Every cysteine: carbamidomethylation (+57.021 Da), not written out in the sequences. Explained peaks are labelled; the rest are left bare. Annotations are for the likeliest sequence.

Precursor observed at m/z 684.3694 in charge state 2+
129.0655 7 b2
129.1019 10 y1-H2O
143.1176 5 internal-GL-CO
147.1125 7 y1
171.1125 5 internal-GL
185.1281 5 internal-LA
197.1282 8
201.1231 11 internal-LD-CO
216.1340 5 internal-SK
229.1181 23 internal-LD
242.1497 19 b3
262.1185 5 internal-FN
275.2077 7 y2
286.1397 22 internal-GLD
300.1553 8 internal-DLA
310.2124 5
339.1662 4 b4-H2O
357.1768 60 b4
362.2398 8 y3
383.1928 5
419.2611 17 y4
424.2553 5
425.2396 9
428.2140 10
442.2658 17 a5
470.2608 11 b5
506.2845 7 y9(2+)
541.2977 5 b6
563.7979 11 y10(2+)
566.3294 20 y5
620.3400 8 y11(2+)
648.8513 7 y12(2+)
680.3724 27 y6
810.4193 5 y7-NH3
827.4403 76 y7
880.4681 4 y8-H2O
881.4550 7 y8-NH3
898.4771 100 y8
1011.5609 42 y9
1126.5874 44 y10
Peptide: AGLDLAFNFGSKK - 0.99
Molecular formula: C63H98N16O18; Precursor error: -0.2 ppm; Share of listed intensity explained: 94%; Cleavages seen: 12 of 12; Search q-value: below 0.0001

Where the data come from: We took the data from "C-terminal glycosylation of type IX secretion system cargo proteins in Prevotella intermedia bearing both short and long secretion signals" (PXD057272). The sample comes from Prevotella intermedia ATCC 25611 = DSM 20706. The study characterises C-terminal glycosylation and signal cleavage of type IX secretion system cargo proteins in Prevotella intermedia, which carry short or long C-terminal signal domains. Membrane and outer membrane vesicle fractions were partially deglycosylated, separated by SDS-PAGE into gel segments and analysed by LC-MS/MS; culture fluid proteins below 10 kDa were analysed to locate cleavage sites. Sample conditions: strain: ATCC 25611; medium: brain-heart infusion and tryptic soy broth with hemin, vitamin K and cysteine; time: 24 h growth. The peptides result from digestion with trypsin. The instrument used was Orbitrap Fusion Lumos.